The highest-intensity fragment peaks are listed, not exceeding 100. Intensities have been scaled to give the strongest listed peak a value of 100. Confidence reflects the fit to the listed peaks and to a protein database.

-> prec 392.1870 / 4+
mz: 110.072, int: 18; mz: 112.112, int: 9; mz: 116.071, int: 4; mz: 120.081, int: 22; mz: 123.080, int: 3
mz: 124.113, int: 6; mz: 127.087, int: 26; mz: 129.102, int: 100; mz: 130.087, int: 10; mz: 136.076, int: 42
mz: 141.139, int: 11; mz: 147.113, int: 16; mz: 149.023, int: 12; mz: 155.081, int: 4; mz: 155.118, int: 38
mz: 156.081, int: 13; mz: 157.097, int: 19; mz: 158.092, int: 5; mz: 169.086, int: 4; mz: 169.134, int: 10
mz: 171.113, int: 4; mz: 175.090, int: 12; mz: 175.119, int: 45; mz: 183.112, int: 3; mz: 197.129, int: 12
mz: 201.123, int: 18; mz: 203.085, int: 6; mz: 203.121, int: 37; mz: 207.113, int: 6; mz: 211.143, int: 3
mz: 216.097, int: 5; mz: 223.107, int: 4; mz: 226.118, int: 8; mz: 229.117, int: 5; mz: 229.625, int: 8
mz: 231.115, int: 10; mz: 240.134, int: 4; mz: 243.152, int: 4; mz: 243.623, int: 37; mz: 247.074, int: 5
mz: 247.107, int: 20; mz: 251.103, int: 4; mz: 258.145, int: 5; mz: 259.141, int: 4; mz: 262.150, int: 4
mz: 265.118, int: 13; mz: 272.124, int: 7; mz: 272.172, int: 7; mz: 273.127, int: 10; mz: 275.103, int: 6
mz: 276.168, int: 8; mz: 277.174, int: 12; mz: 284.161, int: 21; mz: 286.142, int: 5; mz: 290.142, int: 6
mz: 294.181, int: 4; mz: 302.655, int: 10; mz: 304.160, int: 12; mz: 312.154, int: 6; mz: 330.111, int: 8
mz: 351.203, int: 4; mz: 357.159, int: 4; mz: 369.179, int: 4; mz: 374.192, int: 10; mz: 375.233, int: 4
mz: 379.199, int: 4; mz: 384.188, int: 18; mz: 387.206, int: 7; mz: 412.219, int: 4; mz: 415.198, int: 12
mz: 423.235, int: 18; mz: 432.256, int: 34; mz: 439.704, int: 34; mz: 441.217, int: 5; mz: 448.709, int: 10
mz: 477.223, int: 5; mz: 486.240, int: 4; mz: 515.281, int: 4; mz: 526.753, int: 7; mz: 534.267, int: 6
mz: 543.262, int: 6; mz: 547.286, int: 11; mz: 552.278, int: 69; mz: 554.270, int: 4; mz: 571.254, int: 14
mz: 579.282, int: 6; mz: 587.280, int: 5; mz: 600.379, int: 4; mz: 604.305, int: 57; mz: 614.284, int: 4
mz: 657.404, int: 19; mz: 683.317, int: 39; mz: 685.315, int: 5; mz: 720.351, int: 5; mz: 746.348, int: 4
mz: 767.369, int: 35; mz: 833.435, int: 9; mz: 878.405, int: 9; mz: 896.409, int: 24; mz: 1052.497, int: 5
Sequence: VPDRDSPSHSSPER
P(correct): 80%
Fragment annotation: 110.07 is imm. H, 158.09 is y1-NH3, 169.13 is a2, 175.12 is y1, 197.13 is b2, 226.12 is b4-NH3++, 272.12 is int SPS, 284.16 is a3, 304.16 is y2, 312.15 is b3, 384.19 is b7++, 439.70 is y8-H2O++, 448.71 is y8++, 685.32 is y12++, 767.37 is b7, 878.41 is y8-H2O, 896.41 is y8

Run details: Sample origin: Mus musculus. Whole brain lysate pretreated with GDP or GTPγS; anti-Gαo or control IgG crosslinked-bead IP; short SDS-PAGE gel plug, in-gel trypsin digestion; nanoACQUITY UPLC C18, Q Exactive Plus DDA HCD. Conditions of this sample: material: whole brain lysate immunoprecipitate; treatment: anti-Gαo IP, GTPγS; dose: 100 µM nucleotide; extract: gel plug in-gel tryptic digest. Digestion: trypsin. The measurements were made on Q Exactive Plus.